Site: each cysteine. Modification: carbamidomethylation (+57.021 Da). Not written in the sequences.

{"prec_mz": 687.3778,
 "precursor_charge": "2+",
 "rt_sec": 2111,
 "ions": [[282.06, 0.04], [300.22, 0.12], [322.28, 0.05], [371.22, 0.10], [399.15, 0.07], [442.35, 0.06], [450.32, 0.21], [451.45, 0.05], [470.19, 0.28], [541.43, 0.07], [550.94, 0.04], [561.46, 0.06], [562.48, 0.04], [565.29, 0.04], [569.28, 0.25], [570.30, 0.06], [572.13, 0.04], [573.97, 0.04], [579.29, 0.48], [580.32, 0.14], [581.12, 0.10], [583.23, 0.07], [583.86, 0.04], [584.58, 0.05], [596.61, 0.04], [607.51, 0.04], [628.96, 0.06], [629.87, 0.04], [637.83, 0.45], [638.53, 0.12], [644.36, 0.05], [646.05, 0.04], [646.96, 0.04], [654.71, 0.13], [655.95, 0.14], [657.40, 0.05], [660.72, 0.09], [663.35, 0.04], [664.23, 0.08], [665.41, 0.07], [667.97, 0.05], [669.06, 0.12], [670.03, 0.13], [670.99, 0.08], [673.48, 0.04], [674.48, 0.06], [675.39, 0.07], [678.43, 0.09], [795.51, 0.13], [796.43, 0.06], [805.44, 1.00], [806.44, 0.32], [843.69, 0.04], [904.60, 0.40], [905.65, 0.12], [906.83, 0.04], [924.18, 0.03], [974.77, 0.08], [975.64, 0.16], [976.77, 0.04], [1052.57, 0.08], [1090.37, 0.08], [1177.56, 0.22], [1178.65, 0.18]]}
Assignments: 322.28 y2+ +FR, 450.32 y3+ +Q, 579.29 y4+ +E, 805.44 y6+ +IL, 904.60 y7+ +V, 975.64 y8+ +A, 1090.37 y9+ +D, 1177.56 y10+ +S, 637.83 y11++ +P, 399.15 b4+, 470.19 b5+ +A, 569.28 b6+ +V, 795.51 b8+ +IL, 1052.57 b10+ +EQ, 674.48 y5-H2O+, 675.39 y5-NH3+, 664.23 b7-H2O+, 371.22 a4+, 442.35 a5+, 678.43 parent-H2O++, 451.45 y3+ iso1, 570.30 b6+ iso1, 580.32 y4+ iso1, 796.43 b8+ iso1, 806.44 y6+ iso1, 905.65 y7+ iso1, 976.77 y8+ iso1, 1178.65 y10+ iso1
Interpretation: VPSDAVILEQFR, probability 99%
PTMs: none; Elemental formula: C62H100N16O19; Mass error: +4.4 ppm; Explained intensity: 70%; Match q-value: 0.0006; Source protein: Eukaryotic translation initiation factor 3 subunit 7-like protein (Tb06.26G9.950, Q587A3); Measured neutral mass: 1372.741 Da

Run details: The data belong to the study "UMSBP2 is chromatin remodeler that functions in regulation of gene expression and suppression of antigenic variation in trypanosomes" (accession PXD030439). The sample under study is from Trypanosoma brucei. Conditions of this sample: material: cell lysate; treatment: affinity pull-down with TbUMSBP2 bait; extract: high-salt eluate, SDS-PAGE gel band, tryptic digest. Proteins were subjected to digestion with trypsin. Mass spectrometer: LTQ Orbitrap. Fragmentation method: CID. Low-resolution MS/MS; allow 0.5 m/z on fragment masses.